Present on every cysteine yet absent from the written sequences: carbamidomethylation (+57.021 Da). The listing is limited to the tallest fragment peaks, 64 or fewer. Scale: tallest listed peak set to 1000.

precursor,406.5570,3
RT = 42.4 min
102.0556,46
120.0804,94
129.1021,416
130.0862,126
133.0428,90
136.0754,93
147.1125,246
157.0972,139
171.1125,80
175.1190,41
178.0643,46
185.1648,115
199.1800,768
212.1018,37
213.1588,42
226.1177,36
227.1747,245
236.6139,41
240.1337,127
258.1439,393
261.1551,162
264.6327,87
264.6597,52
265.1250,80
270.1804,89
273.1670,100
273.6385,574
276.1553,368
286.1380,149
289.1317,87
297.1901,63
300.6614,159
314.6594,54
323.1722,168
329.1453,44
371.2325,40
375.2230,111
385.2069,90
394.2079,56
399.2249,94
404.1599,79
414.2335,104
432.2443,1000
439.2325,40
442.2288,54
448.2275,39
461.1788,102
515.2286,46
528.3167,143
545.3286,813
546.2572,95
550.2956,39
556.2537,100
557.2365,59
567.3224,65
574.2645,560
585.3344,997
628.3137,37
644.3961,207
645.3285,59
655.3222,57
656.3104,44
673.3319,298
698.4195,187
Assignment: CKDGIVLGVEK, probability 0.99
Monoisotopic mass: 1216.6486 Da
Precursor mass error: +0.5 ppm
Explained intensity: 56%
Cleavages seen: 9 of 10
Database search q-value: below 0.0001
Protein: Proteasome subunit alpha type (MARPO_0008s0273, A0A2R6XN50)
Protein's organism: Marchantia polymorpha
Observed mass: 1216.649 Da
Residues the ladder does not order: C1-K2
Fragment annotation: y(4) = 432.2443, y(5) = 545.3286, b(5) = 574.2645, y(1)-H2O = 129.1021, y(2)-H2O = 258.1439, y(2) = 276.1553, b(6) = 673.3319, y(1) = 147.1125, y(6) = 644.3961, internal DGI = 286.1380, internal GV = 157.0972, y(1)-NH3 = 130.0862, internal IV-CO = 185.1648, y(3) = 375.2230, y(4)-H2O = 414.2335, b(4) = 461.1788, b(5)-H2O = 556.2537, y(5)++ = 273.1670, internal LGVE = 399.2249, internal DGIV = 385.2069, a(1) = 133.0428, internal GIV = 270.1804, b(2) = 289.1317, internal GI = 171.1125, b(3) = 404.1599, b(5)-NH3 = 557.2365, b(6)-H2O = 655.3222, E immonium = 102.0556, b(6)-NH3 = 656.3104, internal IV = 213.1588

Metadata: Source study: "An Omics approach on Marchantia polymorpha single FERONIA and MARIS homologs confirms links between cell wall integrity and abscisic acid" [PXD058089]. This one is from Marchantia polymorpha. Proteolysis was carried out with trypsin. Spectra were recorded on Q Exactive Plus using HCD fragmentation.